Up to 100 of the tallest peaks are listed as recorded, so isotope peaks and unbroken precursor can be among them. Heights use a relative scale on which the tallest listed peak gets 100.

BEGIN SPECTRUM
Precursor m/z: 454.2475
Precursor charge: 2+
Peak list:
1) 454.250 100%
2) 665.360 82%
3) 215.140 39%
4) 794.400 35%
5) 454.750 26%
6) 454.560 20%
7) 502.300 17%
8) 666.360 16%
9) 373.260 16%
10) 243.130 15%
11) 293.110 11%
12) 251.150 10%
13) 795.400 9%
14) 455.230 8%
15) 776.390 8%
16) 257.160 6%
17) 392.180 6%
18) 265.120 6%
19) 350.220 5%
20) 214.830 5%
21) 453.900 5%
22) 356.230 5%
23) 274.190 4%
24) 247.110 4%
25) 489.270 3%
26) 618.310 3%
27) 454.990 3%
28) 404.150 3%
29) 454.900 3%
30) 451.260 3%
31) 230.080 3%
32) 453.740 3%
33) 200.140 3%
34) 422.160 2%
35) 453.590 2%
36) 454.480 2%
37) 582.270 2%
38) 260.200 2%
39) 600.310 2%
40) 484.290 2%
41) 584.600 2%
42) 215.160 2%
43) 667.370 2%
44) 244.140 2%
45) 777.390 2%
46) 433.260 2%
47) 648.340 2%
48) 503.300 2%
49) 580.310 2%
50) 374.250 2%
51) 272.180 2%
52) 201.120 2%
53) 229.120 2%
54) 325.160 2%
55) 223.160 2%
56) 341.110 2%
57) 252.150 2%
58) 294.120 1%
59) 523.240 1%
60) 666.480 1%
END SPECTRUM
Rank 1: IEYEVVR - 0.99
Elemental formula: C41H66N10O13; Precursor neutral mass: 906.480 Da
Peak labels: 215.140 [a2], 229.120 [int. EV], 243.130 [b2], 257.160 [y2-NH3], 274.190 [y2], 356.230 [y3-NH3], 373.260 [y3], 392.180 [int. YEV], 454.250 [precursor++], 454.750 [precursor++ isotope], 484.290 [y4-H2O], 502.300 [y4], 503.300 [y4 isotope], 648.340 [y5-NH3], 665.360 [y5], 666.360 [y5 isotope], 776.390 [y6-H2O], 777.390 [y6-H2O isotope], 794.400 [y6], 795.400 [y6 isotope]

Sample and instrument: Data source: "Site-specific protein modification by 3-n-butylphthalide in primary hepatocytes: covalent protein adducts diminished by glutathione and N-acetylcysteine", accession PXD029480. Sampled organism(s): Rattus norvegicus. enzyme=trypsin. Analysis was carried out on Q Exactive HF-X.